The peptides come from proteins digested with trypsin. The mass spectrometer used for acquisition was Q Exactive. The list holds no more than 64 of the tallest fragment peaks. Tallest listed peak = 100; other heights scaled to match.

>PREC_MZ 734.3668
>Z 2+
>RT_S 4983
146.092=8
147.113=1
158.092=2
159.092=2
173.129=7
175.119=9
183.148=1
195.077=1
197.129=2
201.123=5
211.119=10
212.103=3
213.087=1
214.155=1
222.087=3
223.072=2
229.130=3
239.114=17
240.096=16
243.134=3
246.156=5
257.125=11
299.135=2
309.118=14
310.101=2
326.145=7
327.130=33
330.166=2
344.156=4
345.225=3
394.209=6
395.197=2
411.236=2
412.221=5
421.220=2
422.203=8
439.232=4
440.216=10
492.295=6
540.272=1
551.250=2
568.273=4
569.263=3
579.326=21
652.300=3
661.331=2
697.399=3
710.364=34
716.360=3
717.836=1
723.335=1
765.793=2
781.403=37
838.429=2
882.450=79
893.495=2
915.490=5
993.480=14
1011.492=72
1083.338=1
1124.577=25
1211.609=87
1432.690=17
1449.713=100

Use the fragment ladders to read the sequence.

The precursor's neutral mass is 1466.719 Da, given m/z 734.3668 and charge 2+.

From the C-terminus, the y series, with water plus one proton (19.018) as its origin:
y1 175.119: +156.101 = R
y2 246.156: +71.037 = A
y3 345.225: +99.069 = V
y4 492.295: +147.070 = F
y5 579.326: +87.031 = S
y6 710.364: +131.038 = M
y7 781.403: +71.039 = A
y8 882.450: +101.047 = T
y9 1011.492: +129.042 = E
y10 1124.577: +113.085 = L/I
y11 1211.609: +87.032 = S
Subtract the last y ion from the whole peptide (MH+): 256.12 = maybe Q + Q

From the N-terminus, the b series, with one proton (1.007) as its origin:
b2 257.125: +256.118 = maybe Q + Q
b3 344.156: +87.031 = S

Combined: {256.118}SLETAMSFVAR. These steps give only the mass of each gap. Any L could be I.

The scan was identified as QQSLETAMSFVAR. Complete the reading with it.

256.118: QQ, 256.117 by calculation
Calculated mass 1466.719 Da; observed 1466.719 Da.

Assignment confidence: 99%
Peaks accounted for: y1-NH3 (158.092), int(SL-CO) (173.129), y1 (175.119), int(SL) (201.123), a2 (229.130), b2-H2O (239.114), b2-NH3 (240.096), int(LE) (243.134), y2 (246.156), b2 (257.125), b3-H2O (326.145), b3-NH3 (327.130), int(SLE) (330.166), b3 (344.156), y3 (345.225), b4-H2O (439.232), b4-NH3 (440.216), y4 (492.295), b5-H2O (568.273), y5 (579.326), y12-H2O 2+ (661.331), y6 (710.364), y7 (781.403), y8 (882.450), y9-H2O (993.480), y9 (1011.492), y10 (1124.577), y11 (1211.609)